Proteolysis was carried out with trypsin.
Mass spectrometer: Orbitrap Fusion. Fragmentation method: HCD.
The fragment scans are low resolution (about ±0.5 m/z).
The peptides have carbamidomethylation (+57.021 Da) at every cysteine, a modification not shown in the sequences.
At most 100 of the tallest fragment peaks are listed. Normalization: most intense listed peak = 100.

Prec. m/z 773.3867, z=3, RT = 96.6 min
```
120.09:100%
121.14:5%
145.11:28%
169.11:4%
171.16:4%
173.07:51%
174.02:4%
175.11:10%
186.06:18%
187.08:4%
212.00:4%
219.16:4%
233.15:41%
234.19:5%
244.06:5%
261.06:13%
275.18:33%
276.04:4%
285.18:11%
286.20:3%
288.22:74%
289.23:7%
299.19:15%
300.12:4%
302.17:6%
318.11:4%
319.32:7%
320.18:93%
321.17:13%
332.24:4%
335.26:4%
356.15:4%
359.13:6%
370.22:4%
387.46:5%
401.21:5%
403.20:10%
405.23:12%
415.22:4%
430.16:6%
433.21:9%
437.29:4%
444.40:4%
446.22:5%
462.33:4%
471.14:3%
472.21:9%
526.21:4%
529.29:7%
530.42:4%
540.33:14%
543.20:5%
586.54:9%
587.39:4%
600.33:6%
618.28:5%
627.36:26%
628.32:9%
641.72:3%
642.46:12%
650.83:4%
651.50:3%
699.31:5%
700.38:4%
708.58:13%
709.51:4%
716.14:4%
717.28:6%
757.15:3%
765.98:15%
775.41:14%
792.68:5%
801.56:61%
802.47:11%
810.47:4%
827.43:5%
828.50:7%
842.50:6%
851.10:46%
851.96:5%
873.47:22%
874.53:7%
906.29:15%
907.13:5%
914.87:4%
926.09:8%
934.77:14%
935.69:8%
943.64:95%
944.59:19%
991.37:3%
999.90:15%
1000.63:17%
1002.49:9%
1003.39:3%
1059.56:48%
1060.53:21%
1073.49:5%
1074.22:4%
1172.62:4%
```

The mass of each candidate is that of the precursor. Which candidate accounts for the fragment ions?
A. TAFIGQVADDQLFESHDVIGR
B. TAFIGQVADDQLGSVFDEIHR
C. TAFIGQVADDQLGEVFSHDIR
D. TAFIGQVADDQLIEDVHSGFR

(C)

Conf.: 99%
Fragment ions:
- 175.11: y1
- 288.22: y2
- 403.20: y3
- 540.33: y4
- 627.36: y5
- 873.47: y7
- 1002.49: y8
- 1059.56: y9
- 1172.62: y10
- 650.83: y11++
- 708.58: y12++
- 765.98: y13++
- 801.56: y14++
- 851.10: y15++
- 943.64: y17++
- 999.90: y18++
- 173.07: b2
- 320.18: b3
- 433.21: b4
- 618.28: b6
- 302.17: b3-H2O
- 415.22: b4-H2O
- 472.21: b5-H2O
- 600.33: b6-H2O
- 145.11: a2
- 405.23: a4
- 120.09: imm F
- 628.32: y5 isotope
- 874.53: y7 isotope
- 1003.39: y8 isotope
- 1060.53: y9 isotope